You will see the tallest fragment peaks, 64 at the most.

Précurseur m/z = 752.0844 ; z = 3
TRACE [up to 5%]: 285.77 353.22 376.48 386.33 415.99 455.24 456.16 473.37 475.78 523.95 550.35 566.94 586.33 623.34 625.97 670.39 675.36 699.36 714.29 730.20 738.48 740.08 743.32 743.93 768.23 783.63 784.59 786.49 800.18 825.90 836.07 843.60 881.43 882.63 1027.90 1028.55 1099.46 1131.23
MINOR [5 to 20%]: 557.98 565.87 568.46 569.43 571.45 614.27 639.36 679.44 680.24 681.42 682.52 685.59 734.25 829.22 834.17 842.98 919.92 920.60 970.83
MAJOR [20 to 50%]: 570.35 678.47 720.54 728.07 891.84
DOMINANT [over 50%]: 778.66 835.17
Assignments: 570.35 (y3 +PPK(+229.16)) | 614.27 (y9^2+) | 678.47 (y10^2+ +Q) | 728.07 (y11^2+ +V) | 778.66 (y12^2+ +T) | 835.17 (y13^2+ +I) | 919.92 (y15^2+ +GI) | 970.83 (y16^2+ +T) | 685.59 (y17^3+ +N) | 586.33 (b6) | 699.36 (b7 +I) | 842.98 (b16^2+) | 834.17 (b16-H2O^2+) | 681.42 (b13^2+ or b7-H2O) | 891.84 (y14^2+ or b17^2+)
Assignment: SLNTGIITVQNYGSHVPPK(+229.16) (confident, 99%)
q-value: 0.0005; Precursor neutral mass: 2253.231 Da; Order not fixed by the main ion series: S1-L2, G5-I6, N11-V16, P17-K19

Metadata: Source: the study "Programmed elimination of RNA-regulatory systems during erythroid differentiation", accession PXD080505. Species in the dataset: Homo sapiens and Mus musculus. Sample conditions: material: sorted blood reticulocytes; method: TMT multiplexed, SPS-MS3 with FAIMS; fraction: BPRP fraction 05. The protein sample was treated with trypsin for digestion. Fragmented by CID. Fragments were measured at unit resolution, so match them within 0.5 m/z.